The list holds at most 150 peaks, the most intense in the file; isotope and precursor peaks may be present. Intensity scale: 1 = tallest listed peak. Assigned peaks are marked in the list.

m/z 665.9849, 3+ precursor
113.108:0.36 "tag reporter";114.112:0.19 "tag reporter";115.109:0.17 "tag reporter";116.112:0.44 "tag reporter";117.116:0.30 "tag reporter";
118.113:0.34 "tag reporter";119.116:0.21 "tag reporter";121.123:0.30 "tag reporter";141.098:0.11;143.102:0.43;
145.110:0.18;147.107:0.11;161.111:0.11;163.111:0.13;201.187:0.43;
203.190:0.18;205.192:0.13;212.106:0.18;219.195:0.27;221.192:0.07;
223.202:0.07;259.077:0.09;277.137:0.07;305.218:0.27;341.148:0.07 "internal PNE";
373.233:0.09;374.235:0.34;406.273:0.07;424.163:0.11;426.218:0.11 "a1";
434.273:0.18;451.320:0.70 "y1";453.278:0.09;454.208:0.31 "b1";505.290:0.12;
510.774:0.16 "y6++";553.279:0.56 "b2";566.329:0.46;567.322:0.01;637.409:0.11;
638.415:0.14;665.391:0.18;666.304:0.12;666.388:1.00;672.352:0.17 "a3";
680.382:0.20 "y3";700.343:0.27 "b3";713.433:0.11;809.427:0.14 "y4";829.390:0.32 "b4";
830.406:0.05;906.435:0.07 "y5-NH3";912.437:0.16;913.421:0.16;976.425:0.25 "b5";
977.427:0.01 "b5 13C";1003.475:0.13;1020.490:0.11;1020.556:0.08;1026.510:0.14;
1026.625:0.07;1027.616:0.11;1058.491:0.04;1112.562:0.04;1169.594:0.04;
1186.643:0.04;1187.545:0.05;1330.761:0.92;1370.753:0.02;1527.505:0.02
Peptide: [iTRAQ8plex]-C[Methylthio]VFEM[Oxidation]PNENDK[iTRAQ8plex] (99%)
Matched intensity: 41%
Bonds covered: 8 of 10
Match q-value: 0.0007
Source protein: Vesicle-associated membrane protein-associated protein A (VAPA, Q9P0L0)
Residues: 128-138
Taxon: Homo sapiens
Order not fixed by the main ion series: P6-N7, N9-D10

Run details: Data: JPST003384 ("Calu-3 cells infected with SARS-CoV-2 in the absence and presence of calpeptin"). The analysed material came from Homo sapiens. Experimental condition: strain: Calu-3; material: cells. Digestion: trypsin. Mass spectrometer used: TripleTOF 5600.